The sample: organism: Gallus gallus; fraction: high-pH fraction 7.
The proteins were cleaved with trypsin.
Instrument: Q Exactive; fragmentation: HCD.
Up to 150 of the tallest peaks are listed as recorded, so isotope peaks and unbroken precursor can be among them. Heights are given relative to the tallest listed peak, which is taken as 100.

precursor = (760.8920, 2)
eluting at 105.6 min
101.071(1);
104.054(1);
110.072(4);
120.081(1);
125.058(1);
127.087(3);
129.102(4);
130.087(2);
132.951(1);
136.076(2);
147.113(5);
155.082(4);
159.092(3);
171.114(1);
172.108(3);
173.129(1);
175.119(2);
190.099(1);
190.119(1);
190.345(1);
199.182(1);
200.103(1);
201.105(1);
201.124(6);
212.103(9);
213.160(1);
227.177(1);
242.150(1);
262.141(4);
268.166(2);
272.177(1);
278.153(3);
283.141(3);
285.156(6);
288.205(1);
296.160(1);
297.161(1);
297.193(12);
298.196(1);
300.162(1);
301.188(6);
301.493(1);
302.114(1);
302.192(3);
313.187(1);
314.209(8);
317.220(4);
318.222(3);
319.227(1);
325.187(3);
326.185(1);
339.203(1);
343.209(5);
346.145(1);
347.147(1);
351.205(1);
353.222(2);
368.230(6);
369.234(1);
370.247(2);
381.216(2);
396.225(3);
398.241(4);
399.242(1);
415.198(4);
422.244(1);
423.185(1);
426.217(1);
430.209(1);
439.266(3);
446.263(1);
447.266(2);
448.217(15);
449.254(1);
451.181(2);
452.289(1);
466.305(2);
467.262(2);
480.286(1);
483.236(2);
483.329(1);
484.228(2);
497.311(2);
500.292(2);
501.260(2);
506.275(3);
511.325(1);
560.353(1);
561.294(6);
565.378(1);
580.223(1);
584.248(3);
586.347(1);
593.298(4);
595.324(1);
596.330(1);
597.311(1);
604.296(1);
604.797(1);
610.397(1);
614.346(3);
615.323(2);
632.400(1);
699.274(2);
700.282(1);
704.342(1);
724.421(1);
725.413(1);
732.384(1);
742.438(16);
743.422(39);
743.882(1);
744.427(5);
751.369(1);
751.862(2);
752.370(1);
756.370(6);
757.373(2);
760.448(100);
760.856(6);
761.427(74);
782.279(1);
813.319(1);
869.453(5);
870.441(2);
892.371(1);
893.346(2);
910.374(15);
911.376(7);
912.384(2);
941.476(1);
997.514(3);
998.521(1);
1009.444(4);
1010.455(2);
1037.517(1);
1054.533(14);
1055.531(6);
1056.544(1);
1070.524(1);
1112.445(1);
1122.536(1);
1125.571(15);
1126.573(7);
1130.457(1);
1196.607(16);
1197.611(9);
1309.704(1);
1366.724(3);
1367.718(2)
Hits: {"GPGLAAGQLYSYPAR": "high, 90%"}
Formula: C69H105N19O20
Share of listed intensity explained: 25%
Bonds covered: 12 of 14
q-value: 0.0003
Protein: Zinc finger protein ubi-d4 (REQ, P58268)
Residues the ladder does not order: Y10-S11, P13-A14
Assignments:
| m/z | ion |
|---|---|
| 101.071 | immonium Q |
| 127.087 | a2 |
| 136.076 | immonium Y |
| 155.082 | b2 |
| 175.119 | y1 |
| 200.103 | int AAG |
| 212.103 | b3 |
| 242.150 | int GLA |
| 268.166 | int PGL |
| 297.193 | a4 |
| 298.196 | a4 13C |
| 313.187 | int GLAA |
| 325.187 | b4 |
| 326.185 | y3-NH3 |
| 339.203 | int PGLA |
| 343.209 | y3 |
| 368.230 | a5 |
| 369.234 | a5 13C |
| 396.225 | b5 |
| 439.266 | a6 |
| 449.254 | b6-H2O |
| 467.262 | b6 |
| 506.275 | y4 |
| 732.384 | y14 2+ |
| 756.370 | y6 |
| 757.373 | y6 13C |
| 869.453 | y7 |
| 997.514 | y8 |
| 998.521 | y8 13C |
| 1054.533 | y9 |
| 1055.531 | y9 13C |
| 1125.571 | y10 |
| 1126.573 | y10 13C |
| 1196.607 | y11 |
| 1197.611 | y11 13C |
| 1366.724 | y13 |
| 1367.718 | y13 13C |